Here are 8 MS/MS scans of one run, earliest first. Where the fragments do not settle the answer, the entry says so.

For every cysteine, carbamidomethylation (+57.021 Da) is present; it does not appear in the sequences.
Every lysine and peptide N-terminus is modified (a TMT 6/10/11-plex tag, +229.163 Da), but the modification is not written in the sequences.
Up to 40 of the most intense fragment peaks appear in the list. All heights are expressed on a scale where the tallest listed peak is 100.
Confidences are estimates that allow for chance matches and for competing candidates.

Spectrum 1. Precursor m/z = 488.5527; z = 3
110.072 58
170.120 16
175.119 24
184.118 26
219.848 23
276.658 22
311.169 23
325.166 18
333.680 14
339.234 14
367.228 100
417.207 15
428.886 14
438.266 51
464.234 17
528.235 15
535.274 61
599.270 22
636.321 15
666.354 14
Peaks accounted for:
* 367.228 = b1+
* 110.072 = imm(H)
* 438.266 = b2+
* 184.118 = b1++
* 175.119 = y1+
* 276.658 = b3++
* 599.270 = y5-H3PO4+
* 325.166 = b4-NH3++
* 528.235 = y4-H3PO4+
* 666.354 = b4+
* 339.234 = a1+
* 333.680 = b4++
First choice: HANNTAS(+79.97)M(+15.99)HR (very high)
Modifications: phosphorylation on S7 and oxidation on M8
Organism: Mus musculus

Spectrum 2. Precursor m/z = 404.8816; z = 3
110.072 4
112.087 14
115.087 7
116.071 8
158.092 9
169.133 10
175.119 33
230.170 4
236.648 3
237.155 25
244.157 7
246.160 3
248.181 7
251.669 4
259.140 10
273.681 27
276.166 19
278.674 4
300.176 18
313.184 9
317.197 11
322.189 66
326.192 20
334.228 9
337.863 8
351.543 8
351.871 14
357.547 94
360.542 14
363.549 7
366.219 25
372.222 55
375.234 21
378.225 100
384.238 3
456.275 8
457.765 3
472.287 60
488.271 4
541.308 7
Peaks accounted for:
* 322.189 = b4-H3PO4++
* 472.287 = y4+
* 372.222 = p-H3PO4+++
* 175.119 = y1+
* 237.155 = b2++
* 375.234 = y3+
* 276.166 = y2+
* 112.087 = imm(R-NH3)
* 259.140 = y2-NH3+
* 158.092 = y1-NH3+
* 456.275 = b2-NH3+
* 541.308 = y5-H3PO4+
* 278.674 = b3-H2O++
* 230.170 = whole tag
* 236.648 = y4++
First choice: SRTS(+79.97)PVTR (high); SRT(+79.97)SPVTR (very low)
Modifications: phosphorylation on S4
Organism: Mus musculus

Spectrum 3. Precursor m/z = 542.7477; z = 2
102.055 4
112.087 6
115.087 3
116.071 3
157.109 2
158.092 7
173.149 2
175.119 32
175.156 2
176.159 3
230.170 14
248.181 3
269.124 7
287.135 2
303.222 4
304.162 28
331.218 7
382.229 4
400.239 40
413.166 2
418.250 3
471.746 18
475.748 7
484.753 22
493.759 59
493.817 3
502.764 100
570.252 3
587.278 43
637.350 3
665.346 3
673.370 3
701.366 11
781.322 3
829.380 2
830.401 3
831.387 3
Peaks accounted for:
* 493.759 = p-H3PO4++
* 587.278 = y5+
* 400.239 = b2-H3PO4+
* 175.119 = y1+
* 304.162 = y2+
* 230.170 = whole tag
* 158.092 = y1-NH3+
* 331.218 = b1+
* 112.087 = imm(R-NH3)
* 102.055 = imm(E)
* 303.222 = a1+
* 570.252 = y5-NH3+
* 413.166 = PGEE internal
* 287.135 = y2-NH3+
* 157.109 = y1-H2O+
First choice: TS(+79.97)PGEER (very high)
Modifications: phosphorylation on S2
Organism: Mus musculus

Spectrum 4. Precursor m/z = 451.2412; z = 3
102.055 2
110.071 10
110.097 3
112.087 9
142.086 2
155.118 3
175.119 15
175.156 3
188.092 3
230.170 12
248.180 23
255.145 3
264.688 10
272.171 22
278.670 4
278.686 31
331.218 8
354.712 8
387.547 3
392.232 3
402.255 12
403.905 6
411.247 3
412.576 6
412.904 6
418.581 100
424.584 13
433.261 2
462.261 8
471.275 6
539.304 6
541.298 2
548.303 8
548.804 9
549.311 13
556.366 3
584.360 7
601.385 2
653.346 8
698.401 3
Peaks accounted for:
* 418.581 = p-H3PO4+++
* 272.171 = y2+
* 175.119 = y1+
* 230.170 = whole tag
* 402.255 = b2+
* 112.087 = imm(R-NH3)
* 331.218 = b1+
* 462.261 = y8-H3PO4++
* 653.346 = y5-NH3+
* 584.360 = b4-H3PO4+
* 539.304 = y4-NH3+
* 471.275 = b3-H3PO4+
* 278.670 = y4++
* 411.247 = y3-NH3+
* 255.145 = y2-NH3+
* 392.232 = y6++
* 698.401 = b5-H3PO4+
First choice: TAS(+79.97)LNQRPR (very high)
Modifications: phosphorylation on S3

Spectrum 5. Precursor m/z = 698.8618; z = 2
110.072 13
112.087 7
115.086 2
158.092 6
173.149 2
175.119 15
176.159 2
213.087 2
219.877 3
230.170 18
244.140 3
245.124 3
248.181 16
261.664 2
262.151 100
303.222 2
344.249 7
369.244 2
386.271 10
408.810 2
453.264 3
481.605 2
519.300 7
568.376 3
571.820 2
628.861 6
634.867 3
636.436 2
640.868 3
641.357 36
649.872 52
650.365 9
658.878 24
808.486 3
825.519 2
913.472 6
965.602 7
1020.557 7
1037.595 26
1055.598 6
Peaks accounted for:
* 262.151 = y2+
* 649.872 = p-H3PO4++
* 1037.595 = b8-H3PO4+
* 230.170 = whole tag
* 175.119 = y1+
* 386.271 = b1+
* 1020.557 = b7+
* 112.087 = imm(R-NH3)
* 519.300 = b8-H3PO4++
* 158.092 = y1-NH3+
* 913.472 = y9-H3PO4+
* 568.376 = b3-H2O+
* 245.124 = y2-NH3+
* 244.140 = y2-H2O+
* 825.519 = b6-H3PO4+
* 213.087 = PD internal
First choice: RLSLGS(+79.97)PDSR (low); RLS(+79.97)LGSPDSR (low)
Organism: Mus musculus

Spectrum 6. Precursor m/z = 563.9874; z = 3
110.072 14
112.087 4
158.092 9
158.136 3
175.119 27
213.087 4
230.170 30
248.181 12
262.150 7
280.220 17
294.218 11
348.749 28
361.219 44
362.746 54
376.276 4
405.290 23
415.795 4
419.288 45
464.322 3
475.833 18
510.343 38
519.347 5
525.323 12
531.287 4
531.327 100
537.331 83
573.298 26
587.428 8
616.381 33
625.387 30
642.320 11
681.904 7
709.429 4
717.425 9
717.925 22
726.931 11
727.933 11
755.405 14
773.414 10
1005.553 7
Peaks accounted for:
* 531.327 = p-H3PO4+++
* 362.746 = b2++
* 419.288 = b3++
* 361.219 = y3+
* 510.343 = b5-H3PO4++
* 616.381 = b7-H3PO4++
* 230.170 = whole tag
* 175.119 = y1+
* 573.298 = y5+
* 475.833 = b4++
* 110.072 = imm(H)
* 755.405 = y7-H3PO4+
* 642.320 = y6-H3PO4+
* 294.218 = b1++
* 158.092 = y1-NH3+
* 587.428 = b1+
* 262.150 = y2+
* 1005.553 = y9-H3PO4+
* 709.429 = b9-H3PO4++
* 112.087 = imm(R-NH3)
* 213.087 = PD internal
First choice: KHLLS(+79.97)PDVSR (very high)
Modifications: phosphorylation on S5
Organism: Mus musculus

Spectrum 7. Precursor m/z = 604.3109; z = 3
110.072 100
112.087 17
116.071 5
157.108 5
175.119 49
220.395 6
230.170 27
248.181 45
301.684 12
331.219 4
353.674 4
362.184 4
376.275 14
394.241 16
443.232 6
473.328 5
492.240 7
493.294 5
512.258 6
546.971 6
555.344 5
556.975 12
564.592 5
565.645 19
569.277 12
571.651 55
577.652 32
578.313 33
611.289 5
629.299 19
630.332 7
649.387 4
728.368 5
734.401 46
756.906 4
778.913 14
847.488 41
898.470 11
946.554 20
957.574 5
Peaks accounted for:
* 110.072 = imm(H)
* 571.651 = p-H3PO4+++
* 175.119 = y1+
* 734.401 = b5+
* 847.488 = b6+
* 578.313 = b3+
* 230.170 = whole tag
* 946.554 = b7+
* 112.087 = imm(R-NH3)
* 630.332 = y5-H3PO4+
* 443.232 = y3-NH3+
* 157.108 = y1-H2O+
* 331.219 = y2+
First choice: FSNVGLVHTS(+79.97)ERR (moderate); FSNVGLVHT(+79.97)SERR (very low)
Organism: Mus musculus

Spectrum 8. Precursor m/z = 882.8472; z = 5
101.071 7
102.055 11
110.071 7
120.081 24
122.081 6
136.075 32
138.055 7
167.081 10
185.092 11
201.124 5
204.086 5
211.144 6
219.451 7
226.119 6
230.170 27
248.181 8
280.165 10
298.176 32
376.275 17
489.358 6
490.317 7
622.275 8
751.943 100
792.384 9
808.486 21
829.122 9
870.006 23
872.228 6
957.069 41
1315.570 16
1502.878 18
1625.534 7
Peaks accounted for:
* 751.943 = y9++
* 957.069 = y13++
* 136.075 = imm(Y)
* 298.176 = IPS internal
* 230.170 = whole tag
* 808.486 = y10++
* 1502.878 = y9+
* 376.275 = y1+
* 1315.570 = b10+
* 185.092 = PS internal
* 102.055 = imm(E)
* 167.081 = PS-H2O internal
* 280.165 = IPS-H2O internal
* 792.384 = b5+
* 622.275 = b3+
* 101.071 = imm(Q)
* 226.119 = PQ internal
* 211.144 = IP internal
* 489.358 = y2+
* 201.124 = LS internal
First choice: S(+79.97)PQGLSDTGYSS(+79.97)DGISGSLGEIPSLIPSDEKDLLK (very low); S(+79.97)PQGLSDTGYSSDGISGS(+79.97)LGEIPSLIPSDEKDLLK (very low); S(+79.97)PQGLSDTGYSSDGIS(+79.97)GSLGEIPSLIPSDEKDLLK (very low); S(+79.97)PQGLSDTGYS(+79.97)SDGISGSLGEIPSLIPSDEKDLLK (very low)

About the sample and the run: Sample source (organism): Mus musculus. Sample details: method: TMT labelled, phosphopeptide enrichment, LC-MS/MS. Protease for the digest: trypsin. Fragmentation technique: HCD.